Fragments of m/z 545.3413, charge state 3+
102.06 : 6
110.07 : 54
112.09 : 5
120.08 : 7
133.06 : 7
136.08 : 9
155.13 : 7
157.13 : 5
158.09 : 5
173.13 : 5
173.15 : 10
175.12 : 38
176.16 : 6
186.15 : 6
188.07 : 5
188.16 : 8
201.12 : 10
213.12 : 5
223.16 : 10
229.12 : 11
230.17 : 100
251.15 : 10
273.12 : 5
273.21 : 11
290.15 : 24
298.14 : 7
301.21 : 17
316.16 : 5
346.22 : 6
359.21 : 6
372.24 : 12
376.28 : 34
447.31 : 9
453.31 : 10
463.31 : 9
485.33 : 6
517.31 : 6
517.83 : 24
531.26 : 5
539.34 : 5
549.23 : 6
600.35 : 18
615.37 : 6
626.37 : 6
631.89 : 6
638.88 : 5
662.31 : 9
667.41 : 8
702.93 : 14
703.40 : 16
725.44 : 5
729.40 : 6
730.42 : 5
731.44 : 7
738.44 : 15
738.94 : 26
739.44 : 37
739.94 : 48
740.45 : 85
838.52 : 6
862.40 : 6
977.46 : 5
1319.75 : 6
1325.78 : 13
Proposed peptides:
#1 (tmt)-AAIDEATK(tmt)K(tmt) - 0.99
PTMs: a TMT 6/10/11-plex tag on the N-terminus, a TMT 6/10/11-plex tag on K8 and a TMT 6/10/11-plex tag on K9 | Formula: C64[13C]12H131N14[15N]3O21 | Intensity explained: 29% | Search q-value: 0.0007 | Protein's organism: Canis lupus | Specificity: one end was not made by the enzyme | Residues the ladder does not order: A6-K8
Ion assignments:
376.28,y1
453.31,y4^2
517.83,y5^2
631.89,y7^2
667.41,y8^2
301.21,b1
372.24,b2
485.33,b3
600.35,b4
729.40,b5
273.21,a1
539.34,prec-18^3
102.06,Imm-E
230.17,cleaved tag

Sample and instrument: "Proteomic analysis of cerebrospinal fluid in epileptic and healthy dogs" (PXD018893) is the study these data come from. Material from Canis lupus familiaris was analysed. The sample: material: cerebrospinal fluid. Digestion protease: trypsin. Data were collected on Q Exactive Plus.